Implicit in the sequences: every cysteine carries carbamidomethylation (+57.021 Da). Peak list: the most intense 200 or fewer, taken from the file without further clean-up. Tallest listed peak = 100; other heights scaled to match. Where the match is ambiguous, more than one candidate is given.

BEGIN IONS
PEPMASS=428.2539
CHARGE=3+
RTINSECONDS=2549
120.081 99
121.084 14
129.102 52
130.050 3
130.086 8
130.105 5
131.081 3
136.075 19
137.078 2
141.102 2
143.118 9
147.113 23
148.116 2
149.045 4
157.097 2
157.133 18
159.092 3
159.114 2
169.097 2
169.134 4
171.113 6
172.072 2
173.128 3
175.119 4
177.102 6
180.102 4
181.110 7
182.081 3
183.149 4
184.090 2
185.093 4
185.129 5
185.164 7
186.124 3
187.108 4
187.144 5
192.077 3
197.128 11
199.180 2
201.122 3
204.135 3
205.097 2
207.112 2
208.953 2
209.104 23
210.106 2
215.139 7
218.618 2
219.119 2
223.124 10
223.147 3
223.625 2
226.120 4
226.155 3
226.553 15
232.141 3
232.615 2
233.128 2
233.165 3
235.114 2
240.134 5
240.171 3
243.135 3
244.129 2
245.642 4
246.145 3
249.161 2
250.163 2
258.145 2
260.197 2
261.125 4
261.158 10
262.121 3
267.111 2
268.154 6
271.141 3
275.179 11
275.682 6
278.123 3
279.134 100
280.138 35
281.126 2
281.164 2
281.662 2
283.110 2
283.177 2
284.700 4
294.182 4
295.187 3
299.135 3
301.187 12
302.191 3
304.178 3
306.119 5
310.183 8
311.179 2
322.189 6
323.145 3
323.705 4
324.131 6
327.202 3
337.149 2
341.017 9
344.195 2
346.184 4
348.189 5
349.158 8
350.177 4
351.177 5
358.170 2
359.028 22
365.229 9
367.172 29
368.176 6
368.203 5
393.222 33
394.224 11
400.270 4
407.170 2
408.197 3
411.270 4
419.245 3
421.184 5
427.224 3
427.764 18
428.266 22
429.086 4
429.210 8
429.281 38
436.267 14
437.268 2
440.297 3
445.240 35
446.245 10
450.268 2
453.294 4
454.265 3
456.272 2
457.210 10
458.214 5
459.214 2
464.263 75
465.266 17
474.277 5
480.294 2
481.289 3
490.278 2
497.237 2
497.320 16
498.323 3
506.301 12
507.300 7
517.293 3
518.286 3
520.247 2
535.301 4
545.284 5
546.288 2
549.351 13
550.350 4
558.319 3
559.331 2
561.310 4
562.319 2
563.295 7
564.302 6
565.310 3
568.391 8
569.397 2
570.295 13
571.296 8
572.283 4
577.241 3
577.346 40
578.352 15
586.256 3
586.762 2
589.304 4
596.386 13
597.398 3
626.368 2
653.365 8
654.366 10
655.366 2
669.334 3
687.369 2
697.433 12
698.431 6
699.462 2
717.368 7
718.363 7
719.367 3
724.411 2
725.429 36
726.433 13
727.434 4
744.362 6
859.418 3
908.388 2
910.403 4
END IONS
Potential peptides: {"ARIVGVEIPSNK": 0.90}
Elemental formula: C56H99N17O17; Mass error: -0.5 ppm; Intensity explained: 19%; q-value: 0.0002; Order taken from the database: A1-V4
Explained peaks:
ion	m/z
y1	147.113
y2	261.158
y2++	131.081
y3	348.189
y4	445.240
y4++	223.124
y5	558.319
y6	687.369
b4	440.297
b5	497.320
b5++	249.161
b6	596.386
b7	725.429
y1-H2O	129.102
y1-NH3	130.086
y2-NH3	244.129
b5-NH3	480.294
a6	568.391
a7	697.433
y1-H2O iso1	130.105
y1 iso1	148.116
y4++ iso1	223.625
y4 iso1	446.245
b5 iso1	498.323
a6 iso1	569.397
a7 iso1	698.431
b7 iso1	726.433
b7 iso2	727.434
Probable second peptide in the scan: AHTGPVFLM(+15.99)YK, 3+, precursor 427.22. Ions: b2 209.104, b4 367.172, y3 457.210, b6 563.295, y4 570.295, y5 717.368

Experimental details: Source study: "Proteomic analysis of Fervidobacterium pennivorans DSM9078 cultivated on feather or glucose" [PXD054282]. Derived from Fervidobacterium pennivorans DSM 9078. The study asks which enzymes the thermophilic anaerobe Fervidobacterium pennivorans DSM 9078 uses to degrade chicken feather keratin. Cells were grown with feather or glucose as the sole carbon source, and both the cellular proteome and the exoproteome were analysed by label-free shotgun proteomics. Sample details: strain: DSM 9078; genome: CP003260. Cleavage enzyme: trypsin. Spectrometer: Orbitrap Exploris 480.